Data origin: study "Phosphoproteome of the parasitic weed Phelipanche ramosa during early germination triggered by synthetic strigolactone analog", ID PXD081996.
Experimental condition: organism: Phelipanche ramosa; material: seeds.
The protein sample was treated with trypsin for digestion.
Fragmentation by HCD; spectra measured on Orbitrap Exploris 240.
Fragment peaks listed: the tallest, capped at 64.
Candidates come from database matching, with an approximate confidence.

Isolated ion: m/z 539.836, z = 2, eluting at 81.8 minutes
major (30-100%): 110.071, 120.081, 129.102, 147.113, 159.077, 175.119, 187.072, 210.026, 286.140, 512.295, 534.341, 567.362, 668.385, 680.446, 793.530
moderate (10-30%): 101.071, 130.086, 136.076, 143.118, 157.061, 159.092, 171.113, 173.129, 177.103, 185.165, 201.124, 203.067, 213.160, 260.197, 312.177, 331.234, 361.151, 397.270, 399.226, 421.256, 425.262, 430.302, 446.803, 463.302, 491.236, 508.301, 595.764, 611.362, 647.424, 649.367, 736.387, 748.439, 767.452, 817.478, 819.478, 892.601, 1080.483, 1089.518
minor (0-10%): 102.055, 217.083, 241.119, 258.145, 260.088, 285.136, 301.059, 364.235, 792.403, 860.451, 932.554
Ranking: {"DAVILHVAIK": "99%"}
Modifications: none
Elemental formula: C50H87N13O13
Calculated mass: 1077.6546 Da
Bond coverage: 8 of 9
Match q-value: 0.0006
Observed mass: 1077.657 Da
Stretches of unproven order: D1-A2
Identified fragments:
mz,ion
110.071,Imm-H
129.102,y(1)-H2O
130.086,y(1)-NH3
143.118,int AV-CO
147.113,y(1)
159.077,a(2)
171.113,int AV
185.165,int VI-CO
187.072,b(2)
213.160,int VI
258.145,a(3)
260.197,y(2)
286.140,b(3)
331.234,y(3)
364.235,int ILH
397.270,y(7)^2+
399.226,b(4)
421.256,int LHVA
430.302,y(4)
446.803,y(8)^2+
463.302,int VILH
567.362,y(5)
649.367,b(6)
680.446,y(6)
748.439,b(7)
793.530,y(7)
819.478,b(8)
892.601,y(8)
932.554,b(9)